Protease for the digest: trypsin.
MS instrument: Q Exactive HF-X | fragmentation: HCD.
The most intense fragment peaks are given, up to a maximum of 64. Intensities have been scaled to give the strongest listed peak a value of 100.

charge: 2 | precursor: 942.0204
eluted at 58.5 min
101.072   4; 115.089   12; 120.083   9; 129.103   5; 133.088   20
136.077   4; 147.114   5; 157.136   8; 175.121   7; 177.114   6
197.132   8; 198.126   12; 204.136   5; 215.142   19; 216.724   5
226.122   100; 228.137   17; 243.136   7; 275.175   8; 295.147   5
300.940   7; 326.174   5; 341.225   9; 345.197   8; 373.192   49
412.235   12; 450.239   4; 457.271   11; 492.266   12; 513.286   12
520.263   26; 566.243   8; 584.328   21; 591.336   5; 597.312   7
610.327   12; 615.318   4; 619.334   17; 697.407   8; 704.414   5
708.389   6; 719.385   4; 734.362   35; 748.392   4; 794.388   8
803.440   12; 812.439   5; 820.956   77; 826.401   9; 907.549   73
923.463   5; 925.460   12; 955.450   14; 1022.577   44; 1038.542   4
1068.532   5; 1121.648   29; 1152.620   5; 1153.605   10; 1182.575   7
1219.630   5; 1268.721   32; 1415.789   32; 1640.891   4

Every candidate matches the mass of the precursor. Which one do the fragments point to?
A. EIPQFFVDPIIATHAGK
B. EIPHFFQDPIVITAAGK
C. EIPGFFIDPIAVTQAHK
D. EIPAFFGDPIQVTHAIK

Choice A, EIPQFFVDPIIATHAGK. Match counts for b and y ions: 16 for A, 6 for B, 4 for C and 5 for D.

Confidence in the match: secure
Identified fragments: 101.072: imm. Q; 120.083: imm. F; 129.103: y1-H2O; 147.114: y1; 198.126: internal PQ-CO; 204.136: y2; 215.142: a2; 226.122: internal PQ; 243.136: b2; 275.175: y3; 295.147: internal FF; 326.174: internal DPI; 373.192: internal PQF; 412.235: y4; 450.239: b4-H2O; 513.286: y5; 520.263: internal PQFF; 584.328: y6; 597.312: b5-H2O; 615.318: b5; 619.334: internal PQFFV; 697.407: y7; 708.389: y13²⁺; 734.362: internal PQFFVD; 812.439: y15-NH3²⁺; 820.956: y15²⁺; 907.549: y9; 1022.577: y10; 1121.648: y11; 1268.721: y12; 1415.789: y13; 1640.891: y15